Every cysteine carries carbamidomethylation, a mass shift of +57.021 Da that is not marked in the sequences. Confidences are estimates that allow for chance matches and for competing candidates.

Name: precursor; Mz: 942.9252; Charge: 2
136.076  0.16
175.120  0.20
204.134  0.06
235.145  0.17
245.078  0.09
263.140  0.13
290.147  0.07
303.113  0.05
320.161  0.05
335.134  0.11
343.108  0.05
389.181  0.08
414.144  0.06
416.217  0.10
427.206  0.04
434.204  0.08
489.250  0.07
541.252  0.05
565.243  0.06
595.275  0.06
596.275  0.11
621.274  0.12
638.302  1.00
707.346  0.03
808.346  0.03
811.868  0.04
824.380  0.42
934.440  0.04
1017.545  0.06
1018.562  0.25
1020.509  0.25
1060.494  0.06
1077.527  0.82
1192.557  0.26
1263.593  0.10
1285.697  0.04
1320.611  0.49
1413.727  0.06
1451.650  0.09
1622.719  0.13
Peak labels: 136.076 imm. Y, 175.120 y1, 235.145 a2, 263.140 b2, 290.147 y2, 303.113 internal GNM, 320.161 b3, 335.134 internal YGN, 427.206 y3, 434.204 b4, 541.252 y4, 565.243 b5, 621.274 y5-NH3, 638.302 y5, 811.868 y15++, 824.380 y6, 1020.509 y8, 1060.494 y9-NH3, 1077.527 y9, 1192.557 y10, 1263.593 y11, 1320.611 y12, 1451.650 y13, 1622.719 y15
Candidates:
1. VYGNMGADGPVWPNHDR: confident, 99%
Mods: none | Theoretical neutral mass: 1883.8373 Da | Error: -0.8 ppm | Protein match: General stress protein 69 (yhdN5, A0ABY3Z0L2) | Residues: 86-102 | Organism: Streptomyces rimosus | Residues whose order the peaks leave open: V1-Y2, P10-V11

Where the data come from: Organism: Streptomyces rimosus subsp. rimosus. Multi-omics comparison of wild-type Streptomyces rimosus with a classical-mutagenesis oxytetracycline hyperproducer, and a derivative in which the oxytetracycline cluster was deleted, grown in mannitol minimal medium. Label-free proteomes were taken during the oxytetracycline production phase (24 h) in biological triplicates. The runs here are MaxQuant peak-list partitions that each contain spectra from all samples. Sample conditions: material: cells. The digesting enzyme was trypsin. Data acquired on Q Exactive HF. Note that fragments of known charge are reported as if singly charged.